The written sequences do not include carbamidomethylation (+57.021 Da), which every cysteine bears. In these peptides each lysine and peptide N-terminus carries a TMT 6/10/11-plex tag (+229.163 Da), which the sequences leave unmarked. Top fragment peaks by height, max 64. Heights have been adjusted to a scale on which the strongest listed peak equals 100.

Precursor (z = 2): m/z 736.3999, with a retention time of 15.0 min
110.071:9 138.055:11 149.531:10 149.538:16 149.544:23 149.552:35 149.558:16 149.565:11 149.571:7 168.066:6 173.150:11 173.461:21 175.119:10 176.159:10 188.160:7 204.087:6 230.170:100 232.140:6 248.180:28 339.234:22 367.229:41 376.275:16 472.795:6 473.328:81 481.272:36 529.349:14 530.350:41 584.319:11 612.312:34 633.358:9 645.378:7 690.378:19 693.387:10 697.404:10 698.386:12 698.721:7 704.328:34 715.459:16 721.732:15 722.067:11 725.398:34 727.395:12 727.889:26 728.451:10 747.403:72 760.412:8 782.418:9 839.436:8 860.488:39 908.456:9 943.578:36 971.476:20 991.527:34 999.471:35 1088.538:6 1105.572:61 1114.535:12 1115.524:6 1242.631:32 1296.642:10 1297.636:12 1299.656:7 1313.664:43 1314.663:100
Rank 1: HNMLGGCPK
Certainty: near certain, 99%
Modifications: only the fixed ones
Calculated monoisotopic mass: 1470.7841 Da
Matched intensity: 52%
Bond coverage: 8 of 8
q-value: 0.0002
Precursor neutral mass: 1470.785 Da
Labelled peaks: 230.170 = intact tag | 473.328 = y2 | 747.403 = y5 | 1105.572 = y8 | 367.229 = b1 | 860.488 = y6 | 481.272 = b2 | 999.471 = b7 | 725.398 = b4 | 991.527 = y7 | 612.312 = b3 | 727.889 = prec-NH3++ | 339.234 = a1 | 971.476 = a7 | 690.378 = y4 | 376.275 = y1 | 727.395 = prec-H2O++ | 584.319 = a3 | 697.404 = a4 | 633.358 = y3 | 110.071 = H immonium | 782.418 = b5 | 839.436 = b6 | 1088.538 = y8-NH3

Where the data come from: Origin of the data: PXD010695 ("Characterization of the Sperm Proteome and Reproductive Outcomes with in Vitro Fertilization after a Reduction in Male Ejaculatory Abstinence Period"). The sample comes from Homo sapiens. Conditions of this sample: material: sperm from semen; clinical group: normal. The protease here was trypsin. Mass spectrometer Orbitrap Fusion, fragmentation HCD.